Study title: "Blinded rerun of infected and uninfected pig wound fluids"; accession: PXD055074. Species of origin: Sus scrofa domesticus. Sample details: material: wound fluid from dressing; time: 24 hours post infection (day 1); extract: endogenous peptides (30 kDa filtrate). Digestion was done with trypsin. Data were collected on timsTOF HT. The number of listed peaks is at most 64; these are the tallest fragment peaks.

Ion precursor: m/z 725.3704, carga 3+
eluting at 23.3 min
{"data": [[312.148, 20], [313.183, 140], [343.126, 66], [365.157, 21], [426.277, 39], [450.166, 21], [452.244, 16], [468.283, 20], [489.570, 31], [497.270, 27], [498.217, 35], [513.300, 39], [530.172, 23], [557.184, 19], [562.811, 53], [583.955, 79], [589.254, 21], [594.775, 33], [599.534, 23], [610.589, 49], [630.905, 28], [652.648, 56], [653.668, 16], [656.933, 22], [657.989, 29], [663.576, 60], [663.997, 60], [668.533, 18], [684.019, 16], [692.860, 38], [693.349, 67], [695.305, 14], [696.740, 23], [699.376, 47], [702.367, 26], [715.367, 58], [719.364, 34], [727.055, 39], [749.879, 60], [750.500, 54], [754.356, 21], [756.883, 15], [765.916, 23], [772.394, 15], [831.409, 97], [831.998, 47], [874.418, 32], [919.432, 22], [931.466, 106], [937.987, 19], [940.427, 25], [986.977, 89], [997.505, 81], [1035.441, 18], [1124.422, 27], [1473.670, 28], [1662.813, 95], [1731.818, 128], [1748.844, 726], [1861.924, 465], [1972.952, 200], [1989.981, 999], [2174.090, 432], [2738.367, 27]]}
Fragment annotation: 715.367: y6, 692.860: y12++, 749.879: y13++, 831.409: y14++, 1748.844: y15, 1861.924: y16, 931.466: y16++, 1989.981: y17, 663.997: y17+++, 313.183: b3, 426.277: b4, 513.300: b5, 1731.818: y15-NH3, 1972.952: y17-NH3, 986.977: y17-NH3++, 772.394: b7-H2O, 719.364: precursor-H2O+++, 2174.090: precursor
Candidate: AIQISYNPEDLSKPDRIQS
Estimated confidence: 0.90
Other possibilities: nothing close
PTMs: none
Formula: C94H152N26O33
Monoisotopic mass: 2173.1015 Da
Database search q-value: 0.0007
Order taken from the database: A1-I2, P8-K13, P14-S19